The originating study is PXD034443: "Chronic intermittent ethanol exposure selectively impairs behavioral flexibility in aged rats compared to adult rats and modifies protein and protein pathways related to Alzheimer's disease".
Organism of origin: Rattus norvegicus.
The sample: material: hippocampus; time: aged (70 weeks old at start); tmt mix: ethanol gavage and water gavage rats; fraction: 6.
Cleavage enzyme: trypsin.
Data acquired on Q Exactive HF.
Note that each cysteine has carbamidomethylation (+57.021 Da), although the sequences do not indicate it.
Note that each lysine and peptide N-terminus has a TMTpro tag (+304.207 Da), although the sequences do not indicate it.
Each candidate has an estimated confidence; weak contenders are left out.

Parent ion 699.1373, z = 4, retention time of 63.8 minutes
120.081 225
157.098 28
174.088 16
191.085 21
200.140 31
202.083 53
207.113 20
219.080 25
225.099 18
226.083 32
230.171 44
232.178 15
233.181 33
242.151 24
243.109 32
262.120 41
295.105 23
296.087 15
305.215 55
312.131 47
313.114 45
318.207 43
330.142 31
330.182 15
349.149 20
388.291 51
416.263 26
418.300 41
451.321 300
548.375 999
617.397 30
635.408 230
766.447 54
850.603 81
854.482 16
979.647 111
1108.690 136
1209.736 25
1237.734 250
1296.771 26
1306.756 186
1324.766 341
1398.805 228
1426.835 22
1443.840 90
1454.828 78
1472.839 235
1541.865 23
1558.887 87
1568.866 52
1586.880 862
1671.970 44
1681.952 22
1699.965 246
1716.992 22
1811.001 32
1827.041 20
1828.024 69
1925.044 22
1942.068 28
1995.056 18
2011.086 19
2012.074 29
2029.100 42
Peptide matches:
- LKEEESFNIQNSMSPK 99%
PTMs: only the fixed ones | Precursor error: +0.0 ppm | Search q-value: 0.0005 | Source protein: Chondroitin sulfate proteoglycan 5 (Cspg5, Q9ERQ6) | Species: Rattus norvegicus | Precursor neutral mass: 2792.520 Da | Order not shown by the fragments: F7-S12
Peaks accounted for:
120.081 225 immonium F
157.098 28 ?
174.088 16 int NS-CO
191.085 21 int SM-CO
200.140 31 ?
202.083 53 int NS
207.113 20 ?
219.080 25 int SM
225.099 18 ?
226.083 32 ?
230.171 44 ?
232.178 15 ?
233.181 33 ?
242.151 24 int IQ
243.109 32 int QN
262.120 41 int FN
295.105 23 ?
296.087 15 ?
305.215 55 cleaved tag
312.131 47 int QNS-H2O
313.114 45 ?
318.207 43 y3++
330.142 31 int QNS
330.182 15 ?
349.149 20 ?
388.291 51 ?
416.263 26 ?
418.300 41 b1
451.321 300 y1
548.375 999 y2
617.397 30 y3-H2O
635.408 230 y3
766.447 54 y4
850.603 81 b2
854.482 16 ?
979.647 111 b3
1108.690 136 b4
1209.736 25 a5
1237.734 250 b5
1296.771 26 a6
1306.756 186 b6-H2O
1324.766 341 b6
1398.805 228 ?
1426.835 22 ?
1443.840 90 ?
1454.828 78 ?
1472.839 235 ?
1541.865 23 ?
1558.887 87 ?
1568.866 52 ?
1586.880 862 ?
1671.970 44 ?
1681.952 22 ?
1699.965 246 ?
1716.992 22 ?
1811.001 32 ?
1827.041 20 ?
1828.024 69 ?
1925.044 22 ?
1942.068 28 ?
1995.056 18 ?
2011.086 19 b12-NH3
2012.074 29 b12-NH3 isotope
2029.100 42 ?